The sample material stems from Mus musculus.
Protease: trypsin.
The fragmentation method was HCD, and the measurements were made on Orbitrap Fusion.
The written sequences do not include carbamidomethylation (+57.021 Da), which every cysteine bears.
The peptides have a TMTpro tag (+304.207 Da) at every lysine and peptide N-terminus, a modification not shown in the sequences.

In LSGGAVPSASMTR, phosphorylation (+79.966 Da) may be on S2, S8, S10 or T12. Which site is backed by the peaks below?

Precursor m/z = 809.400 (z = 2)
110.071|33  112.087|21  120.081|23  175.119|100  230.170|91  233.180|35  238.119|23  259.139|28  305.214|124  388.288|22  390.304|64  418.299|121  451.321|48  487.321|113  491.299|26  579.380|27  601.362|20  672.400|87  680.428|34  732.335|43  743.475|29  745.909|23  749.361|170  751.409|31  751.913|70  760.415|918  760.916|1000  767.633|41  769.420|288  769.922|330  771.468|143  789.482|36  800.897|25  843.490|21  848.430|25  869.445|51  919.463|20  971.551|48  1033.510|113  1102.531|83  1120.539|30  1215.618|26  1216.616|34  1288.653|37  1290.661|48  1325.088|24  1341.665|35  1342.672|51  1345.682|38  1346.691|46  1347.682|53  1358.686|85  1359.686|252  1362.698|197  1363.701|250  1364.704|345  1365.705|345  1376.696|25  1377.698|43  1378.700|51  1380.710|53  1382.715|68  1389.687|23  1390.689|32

Position of the modification: S2. Written out: LS(ph)GGAVPSASMTR. Fits S2, not S8: y7+ at 749.361, b6+ at 869.445 and y11+ at 1033.510. S2 fits y7+ at 749.361, b6+ at 869.445 and y11+ at 1033.510; the alternative, S10, fails to. y7+ at 749.361, b6+ at 869.445 and y11+ at 1033.510 can be matched with the modification on S2, but not with it on T12.

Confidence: 0.99
Peaks accounted for: 112.087 R-NH3 immonium, 175.119 y1+, 259.139 y2-NH3+, 305.214 cleaved tag, 390.304 a1+, 418.299 b1+, 487.321 b2-H3PO4+, 601.362 b4-H3PO4+, 672.400 b5-H3PO4+, 732.335 y7-NH3+, 749.361 y7+, 760.415 prec-H3PO4++, 760.916 prec-H3PO4++ isotope, 771.468 b6-H3PO4+, 800.897 prec-NH3++, 848.430 y8+, 869.445 b6+, 919.463 y9+, 1033.510 y11+, 1102.531 y12-H3PO4+